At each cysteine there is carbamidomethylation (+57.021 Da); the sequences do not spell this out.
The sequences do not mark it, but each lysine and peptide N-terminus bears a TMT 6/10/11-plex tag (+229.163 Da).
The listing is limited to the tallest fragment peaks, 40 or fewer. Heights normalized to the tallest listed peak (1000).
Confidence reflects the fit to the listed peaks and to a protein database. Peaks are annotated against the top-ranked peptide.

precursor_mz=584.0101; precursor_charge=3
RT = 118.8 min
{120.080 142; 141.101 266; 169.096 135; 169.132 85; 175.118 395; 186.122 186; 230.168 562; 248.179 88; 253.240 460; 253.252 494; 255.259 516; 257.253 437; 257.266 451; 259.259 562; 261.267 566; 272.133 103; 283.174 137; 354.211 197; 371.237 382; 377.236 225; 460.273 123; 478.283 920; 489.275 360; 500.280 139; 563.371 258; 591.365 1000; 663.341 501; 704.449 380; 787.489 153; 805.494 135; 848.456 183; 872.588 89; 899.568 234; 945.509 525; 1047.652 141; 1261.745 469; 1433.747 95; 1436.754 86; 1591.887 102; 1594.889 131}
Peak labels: 175.118: y1 +R, 489.275: y4 +LSN, 1047.652: b5, 1261.745: b7 +VD, 272.133: y2-NH3, 945.509: y8-H2O, 120.080: imm. F, 230.168: tag ion
Rank 1: AKELFVDLSNR (90%)
Mods: only the fixed ones; Formula: C73[13C]8H134N18[15N]2O22; Theoretical neutral mass: 1749.0191 Da; Bond coverage: 3 of 10; Protein match: SEL1 protein (MGAL_10B075634, A0A8B6CM89); Species: Mytilus galloprovincialis; Precursor neutral mass: 1749.008 Da

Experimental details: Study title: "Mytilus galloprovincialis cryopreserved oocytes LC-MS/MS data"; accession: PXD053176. The sample derives from Mytilus galloprovincialis. Proteolysis was carried out with trypsin. Measurements were performed with LTQ Orbitrap Elite as the instrument.